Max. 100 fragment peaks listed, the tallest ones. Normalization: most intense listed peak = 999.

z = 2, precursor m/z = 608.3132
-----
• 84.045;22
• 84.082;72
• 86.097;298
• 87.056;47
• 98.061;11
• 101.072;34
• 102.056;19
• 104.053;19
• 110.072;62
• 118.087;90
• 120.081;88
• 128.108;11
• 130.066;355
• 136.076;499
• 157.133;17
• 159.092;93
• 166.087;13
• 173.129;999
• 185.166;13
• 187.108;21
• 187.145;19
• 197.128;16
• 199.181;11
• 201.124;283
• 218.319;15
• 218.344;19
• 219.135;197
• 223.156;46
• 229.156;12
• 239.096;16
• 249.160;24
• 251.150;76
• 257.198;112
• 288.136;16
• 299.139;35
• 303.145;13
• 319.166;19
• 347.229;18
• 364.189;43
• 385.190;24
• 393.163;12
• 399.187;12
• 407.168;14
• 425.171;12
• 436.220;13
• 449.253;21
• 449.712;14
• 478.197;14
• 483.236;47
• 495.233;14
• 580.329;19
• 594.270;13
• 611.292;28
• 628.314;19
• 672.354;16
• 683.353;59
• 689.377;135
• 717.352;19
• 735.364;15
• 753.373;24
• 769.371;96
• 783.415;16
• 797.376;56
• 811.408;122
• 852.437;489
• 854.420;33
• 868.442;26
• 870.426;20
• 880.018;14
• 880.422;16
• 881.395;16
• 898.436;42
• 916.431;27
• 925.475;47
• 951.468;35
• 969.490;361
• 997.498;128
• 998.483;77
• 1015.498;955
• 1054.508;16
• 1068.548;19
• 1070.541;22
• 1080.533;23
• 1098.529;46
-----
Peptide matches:
* SLYYRQWTV - 0.99
Modifications: none; Chemical formula: C58H82N14O15; Intensity explained: 73%; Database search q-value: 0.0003; Protein match: Protein GREB1 (GREB1, Q4ZG55); Protein's organism: Homo sapiens
Interpreted peaks: imm. Q-NH3 (84.045) | imm. L/I (86.097) | imm. Q (101.072) | y1 (118.087) | imm. Y (136.076) | imm. W (159.092) | a2 (173.129) | b2 (201.124) | y2 (219.135) | int(WT) (288.136) | b3 (364.189) | int(YYR) (483.236) | int(YYRQ) (611.292) | y5-NH3 (672.354) | b5 (683.353) | y5 (689.377) | a6 (783.415) | b6 (811.408) | y6 (852.437) | a7 (969.490) | b7 (997.498) | y7-NH3 (998.483) | y7 (1015.498) | a8 (1070.541) | b8-H2O (1080.533) | b8 (1098.529)

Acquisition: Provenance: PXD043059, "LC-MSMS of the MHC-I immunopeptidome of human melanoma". The sample analysed here came from Homo sapiens. Sample details: extract: MHC class I immunoprecipitated peptides. The workflow contained no protease digestion step. Measurements were performed with orbitrap as the instrument.